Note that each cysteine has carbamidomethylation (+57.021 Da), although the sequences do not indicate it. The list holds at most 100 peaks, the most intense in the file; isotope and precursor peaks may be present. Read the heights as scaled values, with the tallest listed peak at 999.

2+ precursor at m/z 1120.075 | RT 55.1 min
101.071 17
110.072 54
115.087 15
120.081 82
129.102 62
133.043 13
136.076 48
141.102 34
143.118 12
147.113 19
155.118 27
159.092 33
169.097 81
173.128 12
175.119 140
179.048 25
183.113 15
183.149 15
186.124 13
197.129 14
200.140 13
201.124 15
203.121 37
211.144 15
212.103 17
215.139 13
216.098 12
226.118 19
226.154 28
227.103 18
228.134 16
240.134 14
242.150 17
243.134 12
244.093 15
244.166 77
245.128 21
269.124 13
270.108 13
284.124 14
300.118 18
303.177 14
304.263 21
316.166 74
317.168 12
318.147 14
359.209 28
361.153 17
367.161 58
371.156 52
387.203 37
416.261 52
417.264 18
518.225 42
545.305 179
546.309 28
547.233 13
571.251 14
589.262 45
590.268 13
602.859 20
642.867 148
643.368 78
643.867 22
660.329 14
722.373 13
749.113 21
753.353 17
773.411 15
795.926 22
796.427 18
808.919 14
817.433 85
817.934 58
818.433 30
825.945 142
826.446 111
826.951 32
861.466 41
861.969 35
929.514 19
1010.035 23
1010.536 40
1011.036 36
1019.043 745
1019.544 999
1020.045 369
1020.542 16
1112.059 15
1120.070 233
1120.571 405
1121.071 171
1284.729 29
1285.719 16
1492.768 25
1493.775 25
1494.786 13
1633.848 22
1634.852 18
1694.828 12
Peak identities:
175.119 y1+
303.177 y2+
416.261 y3+
545.305 y4+
660.329 y5+
773.411 y6+
929.514 y7+
1284.729 y10+
642.867 y10++
825.945 y14++
861.466 y15++
1019.043 y18++
300.118 b3+
371.156 b4+
518.225 b5+
589.262 b6+
1694.828 b16+
1633.848 y14-NH3+
817.433 y14-NH3++
1010.035 y18-H2O++
1010.536 y18-NH3++
571.251 b6-H2O+
1120.070 prec++
141.102 int. PA-CO
169.097 int. PA
215.139 int. LE-CO
242.150 int. LQ
243.134 int. LE
270.108 int. PGD
284.124 int. DPA
316.166 int. PAF
367.161 int. PPGD
387.203 int. PAFA
101.071 immonium Q
120.081 immonium F
317.168 int. PAF M+1
417.264 y3+ M+1
546.309 y4+ M+1
590.268 b6+ M+1
643.368 y10++ M+1
643.867 y10++ M+2
817.934 y14-NH3++ M+1
818.433 y14-NH3++ M+2
826.446 y14++ M+1
826.951 y14++ M+2
861.969 y15++ M+1
1011.036 y18-NH3++ M+1
1019.544 y18++ M+1
1020.045 y18++ M+2
1020.542 y18++ M+3
1120.571 prec++ M+1
1121.071 prec++ M+2
1634.852 y14-NH3+ M+1
Peptide candidates:
  SDPAFAPPGDLLERLDELQR - secure
Modifications: none
Theoretical neutral mass: 2238.1281 Da
Bond coverage: 13 of 19
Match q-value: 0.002
Precursor neutral mass: 2238.135 Da
Stretches of unproven order: S1-D2, P7-D10, L11-E13

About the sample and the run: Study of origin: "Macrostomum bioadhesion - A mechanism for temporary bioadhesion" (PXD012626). The sample derives from Macrostomum lignano. Sample details: strain: DV1. Proteins were cut into peptides with trypsin. MS2 spectra: HCD, acquired on Q Exactive.